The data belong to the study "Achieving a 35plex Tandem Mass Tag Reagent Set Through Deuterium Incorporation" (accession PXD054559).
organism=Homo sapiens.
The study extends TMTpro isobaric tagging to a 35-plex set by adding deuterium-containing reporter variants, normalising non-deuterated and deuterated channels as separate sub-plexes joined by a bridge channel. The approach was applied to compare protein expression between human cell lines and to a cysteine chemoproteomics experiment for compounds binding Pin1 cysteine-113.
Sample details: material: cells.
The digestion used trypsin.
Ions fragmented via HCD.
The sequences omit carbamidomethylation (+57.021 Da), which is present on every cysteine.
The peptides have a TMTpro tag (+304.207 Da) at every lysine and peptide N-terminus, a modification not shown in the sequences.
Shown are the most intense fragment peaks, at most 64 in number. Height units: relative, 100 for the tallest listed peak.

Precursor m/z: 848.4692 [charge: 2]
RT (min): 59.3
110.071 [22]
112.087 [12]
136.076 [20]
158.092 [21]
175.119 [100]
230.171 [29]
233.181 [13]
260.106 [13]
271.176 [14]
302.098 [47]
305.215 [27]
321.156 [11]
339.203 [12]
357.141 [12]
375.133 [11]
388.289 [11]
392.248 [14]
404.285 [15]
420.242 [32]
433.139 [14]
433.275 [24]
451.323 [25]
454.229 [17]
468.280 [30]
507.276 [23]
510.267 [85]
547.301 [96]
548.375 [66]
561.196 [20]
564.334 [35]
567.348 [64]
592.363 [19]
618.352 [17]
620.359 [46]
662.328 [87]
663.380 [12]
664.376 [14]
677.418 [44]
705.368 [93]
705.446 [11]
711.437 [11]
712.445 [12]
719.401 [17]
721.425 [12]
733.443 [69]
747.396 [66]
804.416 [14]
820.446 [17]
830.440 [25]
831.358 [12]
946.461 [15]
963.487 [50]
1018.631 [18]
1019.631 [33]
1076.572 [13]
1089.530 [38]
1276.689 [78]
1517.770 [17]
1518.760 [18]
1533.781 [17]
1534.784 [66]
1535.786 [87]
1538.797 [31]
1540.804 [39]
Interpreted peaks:
imm(R-NH3)	112.087
imm(Y)	136.076
y1-NH3	158.092
y1	175.119
tag ion	305.215
y2-NH3	321.156
int PLQ	339.203
a1	392.248
b1	420.242
int PLQD	454.229
b2	507.276
y4	510.267
a3	592.363
b3	620.359
a4	705.446
b4	733.443
y8-NH3	946.461
y8	963.487
y9	1076.572
y11	1276.689
Likeliest peptide: DSLLPLQDTAYR
Confidence: 99%
Mods: only the fixed ones
Elemental formula: C69[13C]7H123N17[15N]2O24
Calculated monoisotopic mass: 1694.9164 Da
Mass error: +4.4 ppm
Intensity explained: 33%
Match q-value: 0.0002
Protein: Transcription factor Gibbin (AHDC1, Q5TGY3)
Residues: 1554-1565
Measured neutral mass: 1694.924 Da
Order taken from the database: P5-D8, T9-Y11